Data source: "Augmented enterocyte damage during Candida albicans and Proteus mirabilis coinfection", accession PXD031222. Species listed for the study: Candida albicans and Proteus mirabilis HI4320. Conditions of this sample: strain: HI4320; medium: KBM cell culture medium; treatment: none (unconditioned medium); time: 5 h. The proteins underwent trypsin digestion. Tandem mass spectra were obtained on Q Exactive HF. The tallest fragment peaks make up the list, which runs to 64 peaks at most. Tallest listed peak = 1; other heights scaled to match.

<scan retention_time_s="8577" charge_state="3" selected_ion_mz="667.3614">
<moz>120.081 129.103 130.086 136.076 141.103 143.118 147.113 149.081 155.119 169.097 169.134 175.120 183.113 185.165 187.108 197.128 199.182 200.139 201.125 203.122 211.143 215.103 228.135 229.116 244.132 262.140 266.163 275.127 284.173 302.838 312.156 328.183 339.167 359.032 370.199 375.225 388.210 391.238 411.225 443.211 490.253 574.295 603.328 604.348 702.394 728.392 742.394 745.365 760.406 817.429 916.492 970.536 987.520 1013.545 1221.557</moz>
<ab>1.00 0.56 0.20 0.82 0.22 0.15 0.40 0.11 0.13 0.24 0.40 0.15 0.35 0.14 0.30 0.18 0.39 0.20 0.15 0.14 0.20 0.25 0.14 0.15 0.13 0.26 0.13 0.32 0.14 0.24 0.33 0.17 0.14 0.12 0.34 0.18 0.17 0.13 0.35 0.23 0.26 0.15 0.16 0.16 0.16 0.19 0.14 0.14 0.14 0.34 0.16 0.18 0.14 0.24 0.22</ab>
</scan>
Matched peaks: y1 = 147.11 | y2 = 262.14 | y3 = 375.23 | y4 = 490.25 | y5 = 603.33 | y6 = 702.39 | y7 = 817.43 | y8 = 916.49 | y9 = 1013.55 | b6 = 760.41 | b8 = 987.52 | y1-H2O = 129.10 | y1-NH3 = 130.09 | y2-H2O = 244.13 | b6-H2O = 742.39 | internal PVD = 312.16 | internal PVDV = 411.23 | internal DVID = 443.21 | Imm-F = 120.08
Best candidate: FKENLQLNPVDVIDLDK
Confidence in the match: 99%
Could also be: none close
Modifications: none
Chemical formula: C90H146N22O29
Error: -0.1 ppm
Intensity explained: 41%
Organism: Proteus mirabilis
Order not shown by the fragments: F1-Q6, L7-N8